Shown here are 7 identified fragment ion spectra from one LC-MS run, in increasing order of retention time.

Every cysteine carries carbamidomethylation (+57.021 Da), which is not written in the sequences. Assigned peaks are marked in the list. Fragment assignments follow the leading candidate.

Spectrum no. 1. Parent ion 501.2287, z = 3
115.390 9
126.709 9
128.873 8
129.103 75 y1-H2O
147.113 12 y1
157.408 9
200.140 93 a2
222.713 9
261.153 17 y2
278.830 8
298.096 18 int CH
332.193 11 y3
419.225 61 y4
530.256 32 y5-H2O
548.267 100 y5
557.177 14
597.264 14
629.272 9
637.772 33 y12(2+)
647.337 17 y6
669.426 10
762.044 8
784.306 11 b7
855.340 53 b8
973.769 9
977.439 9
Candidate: NICHGSDAVESANK (prob. 99%)
Precursor error: +1.0 ppm | Protein: Nucleoside diphosphate kinase (PSYICH_LOCUS7384, A0A9P0CVI2) | Protein positions: 174-187 | Residues whose order the peaks leave open: N1-I2, C3-D7

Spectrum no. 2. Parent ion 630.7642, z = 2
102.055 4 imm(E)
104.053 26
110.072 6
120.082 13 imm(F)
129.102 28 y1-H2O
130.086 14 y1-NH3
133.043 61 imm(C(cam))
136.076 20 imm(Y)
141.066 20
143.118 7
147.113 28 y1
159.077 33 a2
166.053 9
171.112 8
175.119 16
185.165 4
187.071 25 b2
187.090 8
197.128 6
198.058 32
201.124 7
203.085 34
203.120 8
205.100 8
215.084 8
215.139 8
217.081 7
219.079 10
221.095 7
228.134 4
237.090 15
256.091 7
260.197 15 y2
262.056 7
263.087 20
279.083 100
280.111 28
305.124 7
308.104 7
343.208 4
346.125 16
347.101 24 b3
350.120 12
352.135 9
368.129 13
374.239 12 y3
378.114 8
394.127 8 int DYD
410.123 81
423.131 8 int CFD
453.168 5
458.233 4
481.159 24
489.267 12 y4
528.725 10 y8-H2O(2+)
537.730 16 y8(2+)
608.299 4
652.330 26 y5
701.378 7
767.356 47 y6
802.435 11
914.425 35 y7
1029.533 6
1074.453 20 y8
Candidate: GECFDYDNLK (prob. 99%)
Precursor error: +0.8 ppm | Protein: C-type lectin domain-containing protein (PSYICH_LOCUS13351, A0A9P0D7W0) | Protein positions: 104-113 | Residues whose order the peaks leave open: G1-E2

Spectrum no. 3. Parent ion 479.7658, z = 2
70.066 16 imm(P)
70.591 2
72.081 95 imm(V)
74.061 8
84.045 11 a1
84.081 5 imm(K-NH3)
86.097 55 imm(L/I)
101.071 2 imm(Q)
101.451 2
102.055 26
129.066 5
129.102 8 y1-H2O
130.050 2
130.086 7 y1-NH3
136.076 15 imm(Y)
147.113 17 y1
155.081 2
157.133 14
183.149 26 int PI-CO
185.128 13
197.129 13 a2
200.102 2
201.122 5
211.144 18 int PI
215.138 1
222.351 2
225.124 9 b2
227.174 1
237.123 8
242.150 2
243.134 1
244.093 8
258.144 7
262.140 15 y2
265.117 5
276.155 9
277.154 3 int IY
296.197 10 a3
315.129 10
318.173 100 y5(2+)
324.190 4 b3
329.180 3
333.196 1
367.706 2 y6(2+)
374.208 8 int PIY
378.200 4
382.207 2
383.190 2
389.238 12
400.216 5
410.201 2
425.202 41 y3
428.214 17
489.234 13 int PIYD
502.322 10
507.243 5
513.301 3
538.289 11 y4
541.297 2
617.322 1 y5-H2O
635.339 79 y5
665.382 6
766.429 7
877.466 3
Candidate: (-17.03)-QLVPIYDK (prob. 99%)
Precursor error: -0.1 ppm | Residues whose order the peaks leave open: Q1-L2
Probable co-eluting peptide: LAGADIETYLLEK (3+), giving b2 at 185.128, b3 at 242.150, y2 at 276.155, y3 at 389.238, b5 at 428.214, y4 at 502.322, b6 at 541.297, y5 at 665.382, y6 at 766.429

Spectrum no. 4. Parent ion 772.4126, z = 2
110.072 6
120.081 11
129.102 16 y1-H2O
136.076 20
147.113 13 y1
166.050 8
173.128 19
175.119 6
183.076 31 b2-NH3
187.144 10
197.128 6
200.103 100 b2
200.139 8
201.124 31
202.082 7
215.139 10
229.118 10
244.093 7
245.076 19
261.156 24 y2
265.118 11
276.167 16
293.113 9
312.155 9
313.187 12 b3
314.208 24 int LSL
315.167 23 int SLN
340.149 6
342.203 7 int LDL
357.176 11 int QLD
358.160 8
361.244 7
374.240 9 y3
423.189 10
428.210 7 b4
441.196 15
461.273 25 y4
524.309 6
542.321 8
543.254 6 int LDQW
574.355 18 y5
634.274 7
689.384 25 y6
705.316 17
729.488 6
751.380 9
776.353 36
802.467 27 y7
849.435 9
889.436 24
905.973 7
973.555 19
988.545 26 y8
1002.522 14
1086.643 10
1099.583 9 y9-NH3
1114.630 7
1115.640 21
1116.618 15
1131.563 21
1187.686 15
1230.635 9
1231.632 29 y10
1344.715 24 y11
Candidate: AQLDQWLDLSLNK (prob. 99%)
Precursor error: +4.2 ppm | Protein: Mitochondrial proton/calcium exchanger protein (PSYICH_LOCUS748, A0A9P0CIM1) | Protein positions: 370-382 | Residues whose order the peaks leave open: A1-Q2

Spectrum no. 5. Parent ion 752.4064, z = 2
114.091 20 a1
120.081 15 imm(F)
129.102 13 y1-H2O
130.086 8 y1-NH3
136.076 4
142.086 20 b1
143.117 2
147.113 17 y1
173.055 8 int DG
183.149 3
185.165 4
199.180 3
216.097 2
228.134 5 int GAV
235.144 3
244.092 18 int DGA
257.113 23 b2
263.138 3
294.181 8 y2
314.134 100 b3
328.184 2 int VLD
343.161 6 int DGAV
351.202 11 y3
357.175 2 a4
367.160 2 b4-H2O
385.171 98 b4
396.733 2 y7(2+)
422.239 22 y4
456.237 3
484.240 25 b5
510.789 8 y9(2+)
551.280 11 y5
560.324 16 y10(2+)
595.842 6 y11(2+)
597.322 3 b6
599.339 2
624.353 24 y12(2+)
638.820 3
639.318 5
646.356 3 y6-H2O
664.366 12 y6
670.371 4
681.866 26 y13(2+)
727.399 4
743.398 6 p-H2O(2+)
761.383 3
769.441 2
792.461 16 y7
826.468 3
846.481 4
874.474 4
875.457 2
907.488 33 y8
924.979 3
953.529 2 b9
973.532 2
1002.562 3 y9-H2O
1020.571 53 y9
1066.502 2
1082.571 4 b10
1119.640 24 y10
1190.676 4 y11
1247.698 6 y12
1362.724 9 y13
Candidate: (+42.01)-VDGAVLDKLEAGFK (prob. 99%)
Precursor error: +0.1 ppm | Protein: arginine kinase (PSYICH_LOCUS4145, A0A9P0CNS8) | Protein positions: 2-15 | Residues whose order the peaks leave open: none

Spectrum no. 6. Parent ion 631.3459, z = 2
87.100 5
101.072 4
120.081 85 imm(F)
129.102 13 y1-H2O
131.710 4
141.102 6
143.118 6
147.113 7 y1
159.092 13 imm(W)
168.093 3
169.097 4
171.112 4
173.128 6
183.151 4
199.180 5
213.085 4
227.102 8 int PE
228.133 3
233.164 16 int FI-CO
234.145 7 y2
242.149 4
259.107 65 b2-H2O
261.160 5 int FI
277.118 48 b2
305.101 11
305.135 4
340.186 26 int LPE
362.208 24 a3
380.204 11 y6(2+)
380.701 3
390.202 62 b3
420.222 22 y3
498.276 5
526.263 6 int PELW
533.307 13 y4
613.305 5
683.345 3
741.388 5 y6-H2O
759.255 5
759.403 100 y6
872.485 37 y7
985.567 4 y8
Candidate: (+42.01)-SFILPELWSK (prob. 99%)
Precursor error: +1.4 ppm | Protein: Methyltransferase type 11 domain-containing protein (PSYICH_LOCUS8959, A0A9P0CTZ5) | Protein positions: 2-11 | Residues whose order the peaks leave open: S1-F2, P5-E6

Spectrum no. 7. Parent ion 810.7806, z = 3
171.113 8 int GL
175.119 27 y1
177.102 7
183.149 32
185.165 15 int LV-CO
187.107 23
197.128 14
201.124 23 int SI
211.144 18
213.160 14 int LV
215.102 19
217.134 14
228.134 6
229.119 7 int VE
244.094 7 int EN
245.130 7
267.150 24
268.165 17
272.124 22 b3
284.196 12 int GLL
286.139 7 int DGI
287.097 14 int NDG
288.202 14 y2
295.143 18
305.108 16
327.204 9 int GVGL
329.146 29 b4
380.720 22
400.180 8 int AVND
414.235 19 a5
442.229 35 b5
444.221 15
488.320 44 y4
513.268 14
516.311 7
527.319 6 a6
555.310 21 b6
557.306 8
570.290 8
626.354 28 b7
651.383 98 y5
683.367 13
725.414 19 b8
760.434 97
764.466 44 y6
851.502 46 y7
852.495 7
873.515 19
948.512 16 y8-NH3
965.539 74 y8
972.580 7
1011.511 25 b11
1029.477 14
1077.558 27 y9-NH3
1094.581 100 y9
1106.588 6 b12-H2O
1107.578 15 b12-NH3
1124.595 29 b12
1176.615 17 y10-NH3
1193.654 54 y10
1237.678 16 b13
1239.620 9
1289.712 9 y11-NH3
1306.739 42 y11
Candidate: DGVGLLAVNDGILVENSIYSILR (prob. 99%)
Precursor error: +1.4 ppm | Residues whose order the peaks leave open: D1-V3, N9-G11, S20-I21

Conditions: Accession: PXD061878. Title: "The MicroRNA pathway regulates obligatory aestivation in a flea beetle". Species sampled: Psylliodes chrysocephalus. Sample conditions: material: whole body, adult females (pool of 4). enzyme=trypsin. Spectra were recorded on Q Exactive using HCD fragmentation.